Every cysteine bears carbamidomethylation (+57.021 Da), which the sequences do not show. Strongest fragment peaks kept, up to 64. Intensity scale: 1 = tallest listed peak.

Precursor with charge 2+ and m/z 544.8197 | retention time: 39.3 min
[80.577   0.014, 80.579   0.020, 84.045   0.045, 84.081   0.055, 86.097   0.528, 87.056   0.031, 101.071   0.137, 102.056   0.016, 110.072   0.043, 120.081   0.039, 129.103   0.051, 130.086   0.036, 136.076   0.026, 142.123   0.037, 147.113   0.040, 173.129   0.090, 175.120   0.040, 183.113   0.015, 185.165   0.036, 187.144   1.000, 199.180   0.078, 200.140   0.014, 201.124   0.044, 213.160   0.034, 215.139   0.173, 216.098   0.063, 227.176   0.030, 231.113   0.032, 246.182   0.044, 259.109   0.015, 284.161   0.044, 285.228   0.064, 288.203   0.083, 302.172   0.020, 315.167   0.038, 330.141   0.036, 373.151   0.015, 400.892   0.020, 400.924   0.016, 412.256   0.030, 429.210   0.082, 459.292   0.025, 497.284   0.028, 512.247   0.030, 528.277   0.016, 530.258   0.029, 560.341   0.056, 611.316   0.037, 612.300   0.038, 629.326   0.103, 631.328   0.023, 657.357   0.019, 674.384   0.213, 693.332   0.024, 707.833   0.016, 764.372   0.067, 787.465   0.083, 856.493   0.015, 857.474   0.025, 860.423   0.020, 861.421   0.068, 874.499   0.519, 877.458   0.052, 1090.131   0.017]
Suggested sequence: TLSINTNVVK
Estimated confidence: 99%
Formula: C47H85N13O16
Mass error: +1.0 ppm
Protein: Tubulin-specific chaperone A (A0A3Q0KCZ4)
Residues: 8-17
Species: Schistosoma mansoni
Identified fragments: {"y(1)": 147.11, "y(2)": 246.18, "y(4)": 459.29, "y(5)": 560.34, "y(6)": 674.38, "y(7)": 787.47, "y(8)": 874.50, "b(2)": 215.14, "b(3)": 302.17, "y(1)-H2O": 129.10, "y(1)-NH3": 130.09, "y(6)-NH3": 657.36, "y(8)-H2O": 856.49, "y(8)-NH3": 857.47, "b(3)-H2O": 284.16, "a(2)": 187.14, "int(LS-CO)": 173.13, "int(LS-H2O)": 183.11, "int(LS)": 201.12, "int(NT)": 216.10, "int(SIN)": 315.17, "int(NTN)": 330.14, "int(NTNV)": 429.21, "immonium K-NH3": 84.08, "immonium L/I": 86.10, "immonium N": 87.06}

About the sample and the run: The sample was obtained from Schistosoma mansoni. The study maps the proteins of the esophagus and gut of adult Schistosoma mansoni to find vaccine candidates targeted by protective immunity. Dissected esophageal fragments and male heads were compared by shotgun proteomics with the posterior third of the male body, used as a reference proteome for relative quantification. Experimental condition: material: esophageal fragment; time: adult, 45 days after mouse infection. Enzymatic digestion was performed using trypsin.